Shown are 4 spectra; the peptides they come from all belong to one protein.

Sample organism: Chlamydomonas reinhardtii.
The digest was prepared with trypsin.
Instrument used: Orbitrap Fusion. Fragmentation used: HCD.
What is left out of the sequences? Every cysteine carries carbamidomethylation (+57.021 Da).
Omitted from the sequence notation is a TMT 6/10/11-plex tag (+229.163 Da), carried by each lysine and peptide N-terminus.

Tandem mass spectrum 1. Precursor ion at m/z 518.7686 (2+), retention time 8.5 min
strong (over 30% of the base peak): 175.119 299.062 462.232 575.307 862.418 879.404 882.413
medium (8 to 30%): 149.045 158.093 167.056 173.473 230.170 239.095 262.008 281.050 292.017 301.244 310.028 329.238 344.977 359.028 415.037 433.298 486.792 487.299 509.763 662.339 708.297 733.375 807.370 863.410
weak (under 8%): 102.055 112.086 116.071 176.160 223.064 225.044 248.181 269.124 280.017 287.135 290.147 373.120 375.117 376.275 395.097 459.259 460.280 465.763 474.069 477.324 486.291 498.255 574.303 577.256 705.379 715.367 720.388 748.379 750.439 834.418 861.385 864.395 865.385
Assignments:
m/z 175.119: y1+
m/z 462.232: y4+
m/z 577.256: y5+
m/z 708.297: y6+
m/z 329.238: b1+
m/z 460.280: b2+
m/z 575.307: b3+
m/z 662.339: b4+
m/z 733.375: b5+
m/z 862.418: b6+
m/z 158.093: y1-NH3+
m/z 287.135: y2-NH3+
m/z 715.367: b5-H2O+
m/z 301.244: a1+
m/z 705.379: a5+
m/z 834.418: a6+
m/z 509.763: precursor-H2O++
m/z 102.055: imm(E)
m/z 112.086: imm(R-NH3)
m/z 230.170: intact tag
Assignment: VMDSAER (prob. 99%)

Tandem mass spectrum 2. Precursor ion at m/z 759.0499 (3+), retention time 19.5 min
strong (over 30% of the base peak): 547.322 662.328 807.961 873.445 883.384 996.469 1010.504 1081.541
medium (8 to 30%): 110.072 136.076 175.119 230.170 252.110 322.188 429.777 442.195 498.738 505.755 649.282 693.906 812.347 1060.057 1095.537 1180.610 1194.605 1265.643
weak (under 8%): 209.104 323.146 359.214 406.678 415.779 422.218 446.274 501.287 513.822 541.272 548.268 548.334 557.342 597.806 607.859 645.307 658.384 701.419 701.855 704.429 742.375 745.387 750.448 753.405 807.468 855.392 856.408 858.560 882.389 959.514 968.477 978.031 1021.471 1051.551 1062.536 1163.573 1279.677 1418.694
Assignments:
m/z 175.119: y1+
m/z 446.274: y4+
m/z 547.322: y5+
m/z 873.445: y8+
m/z 1010.504: y9+
m/z 505.755: y9++
m/z 1081.541: y10+
m/z 541.272: y10++
m/z 1180.610: y11+
m/z 1279.677: y12+
m/z 649.282: b4+
m/z 812.347: b5+
m/z 883.384: b6+
m/z 996.469: b7+
m/z 1095.537: b8+
m/z 1194.605: b9+
m/z 1265.643: b10+
m/z 701.855: b11++
m/z 742.375: y7-NH3+
m/z 1163.573: y11-NH3+
m/z 855.392: a6+
m/z 968.477: a7+
m/z 209.104: int AH
m/z 252.110: int HN
m/z 323.146: int AHN
m/z 422.218: int VAHN
m/z 110.072: imm(H)
m/z 136.076: imm(Y)
m/z 230.170: intact tag
Assignment: CSGDYAIVVAHNPDTGITR (prob. 99%)

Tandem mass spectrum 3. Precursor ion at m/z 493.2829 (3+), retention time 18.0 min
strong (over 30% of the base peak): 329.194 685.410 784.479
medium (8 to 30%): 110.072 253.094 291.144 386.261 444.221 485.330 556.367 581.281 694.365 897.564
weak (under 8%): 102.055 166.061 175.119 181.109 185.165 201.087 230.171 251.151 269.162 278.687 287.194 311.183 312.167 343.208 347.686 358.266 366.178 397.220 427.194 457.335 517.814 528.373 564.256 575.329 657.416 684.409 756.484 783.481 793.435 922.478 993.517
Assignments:
m/z 175.119: y1+
m/z 329.194: y3+
m/z 444.221: y4+
m/z 581.281: y5+
m/z 291.144: y5++
m/z 694.365: y6+
m/z 347.686: y6++
m/z 793.435: y7+
m/z 397.220: y7++
m/z 922.478: y8+
m/z 993.517: y9+
m/z 287.194: b1+
m/z 386.261: b2+
m/z 485.330: b3+
m/z 556.367: b4+
m/z 685.410: b5+
m/z 784.479: b6+
m/z 897.564: b7+
m/z 517.814: b8++
m/z 575.329: b9++
m/z 311.183: y3-H2O+
m/z 312.167: y3-NH3+
m/z 427.194: y4-NH3+
m/z 564.256: y5-NH3+
m/z 358.266: a2+
m/z 457.335: a3+
m/z 528.373: a4+
m/z 657.416: a5+
m/z 756.484: a6+
m/z 201.087: int AE
m/z 251.151: int IH
m/z 253.094: int HD
m/z 366.178: int IHD
m/z 102.055: imm(E)
m/z 110.072: imm(H)
m/z 230.171: intact tag
Assignment: GVVAEVIHDPGR (prob. 99%)

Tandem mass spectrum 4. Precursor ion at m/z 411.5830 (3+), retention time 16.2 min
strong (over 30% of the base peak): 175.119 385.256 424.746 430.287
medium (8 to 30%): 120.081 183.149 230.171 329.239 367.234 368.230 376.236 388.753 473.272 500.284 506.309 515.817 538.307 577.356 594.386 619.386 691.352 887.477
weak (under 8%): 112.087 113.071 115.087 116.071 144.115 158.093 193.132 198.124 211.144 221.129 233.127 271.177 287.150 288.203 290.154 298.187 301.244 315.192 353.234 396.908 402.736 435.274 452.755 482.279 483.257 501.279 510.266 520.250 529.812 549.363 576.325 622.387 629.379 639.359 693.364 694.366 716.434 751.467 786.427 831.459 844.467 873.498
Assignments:
m/z 175.119: y1+
m/z 288.203: y2+
m/z 385.256: y3+
m/z 193.132: y3++
m/z 500.284: y4+
m/z 452.755: y7++
m/z 329.239: b1+
m/z 430.287: b2+
m/z 577.356: b3+
m/z 367.234: b4++
m/z 424.746: b5++
m/z 473.272: b6++
m/z 529.812: b7++
m/z 158.093: y1-NH3+
m/z 271.177: y2-NH3+
m/z 368.230: y3-NH3+
m/z 483.257: y4-NH3+
m/z 639.359: y5-NH3+
m/z 786.427: y6-NH3+
m/z 887.477: y7-NH3+
m/z 716.434: b4-NH3+
m/z 831.459: b5-NH3+
m/z 301.244: a1+
m/z 549.363: a3+
m/z 183.149: int PI-CO
m/z 211.144: int PI
m/z 520.250: int TFRD
m/z 112.087: imm(R-NH3)
m/z 120.081: imm(F)
m/z 230.171: intact tag
Assignment: VTFRDPIR (prob. 99%)

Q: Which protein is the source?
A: Uncharacterized protein (CHLRE_12g535851v5, A0A2K3D552).

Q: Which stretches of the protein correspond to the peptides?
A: VMDSAER (59-65), GVVAEVIHDPGR (71-82), VTFRDPIR (89-96), CSGDYAIVVAHNPDTGITR (157-175).

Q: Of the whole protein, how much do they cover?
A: Of the 287 residues in the protein, the peptides cover 46, or 16%.